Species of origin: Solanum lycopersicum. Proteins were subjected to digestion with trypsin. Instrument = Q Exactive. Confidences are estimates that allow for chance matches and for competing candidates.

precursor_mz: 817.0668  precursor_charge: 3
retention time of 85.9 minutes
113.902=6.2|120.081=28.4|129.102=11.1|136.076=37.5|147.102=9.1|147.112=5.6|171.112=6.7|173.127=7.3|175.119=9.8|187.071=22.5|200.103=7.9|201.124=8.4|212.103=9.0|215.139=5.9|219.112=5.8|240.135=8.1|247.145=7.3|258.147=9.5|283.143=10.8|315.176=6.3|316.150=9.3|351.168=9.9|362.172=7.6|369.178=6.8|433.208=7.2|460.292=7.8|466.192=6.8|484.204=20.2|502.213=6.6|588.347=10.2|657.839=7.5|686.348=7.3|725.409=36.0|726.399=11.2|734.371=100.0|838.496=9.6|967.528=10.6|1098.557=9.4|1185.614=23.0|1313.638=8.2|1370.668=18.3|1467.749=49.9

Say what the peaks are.
734.371,y14++
1467.749,y14+
136.076,imm. Y
725.409,y6+
120.081,imm. F
1185.614,y10+
187.071,b2+
484.204,b5-H2O+
1370.668,y13+
967.528,y8+
588.347,y5+
175.119,y1+
838.496,y7+
258.147,a3+
1098.557,y9+
316.150,internal-VTD
212.103,internal-PGG
201.124,internal-VT
1313.638,y12+
200.103,internal-QA
460.292,y4+
362.172,internal-DVF
247.145,internal-VF
173.127,internal-VT-CO
433.208,internal-DVFA
369.178,b4-H2O+
502.213,b5+
215.139,internal-LT
219.112,internal-FA

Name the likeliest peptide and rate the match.
EGVTDVFAYPGGASMEIHQALTR [99%]

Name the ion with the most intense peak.
For m/z 734.371, the assignment is y14++: the last 14 residues (PGGASMEIHQALTR), charge 2+.

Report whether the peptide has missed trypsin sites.
No missed cleavages.

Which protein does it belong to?
Acetolactate synthase (LOC101247891, A0A3Q7FJD2), residues 99 to 121.

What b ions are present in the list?
b2 and b5.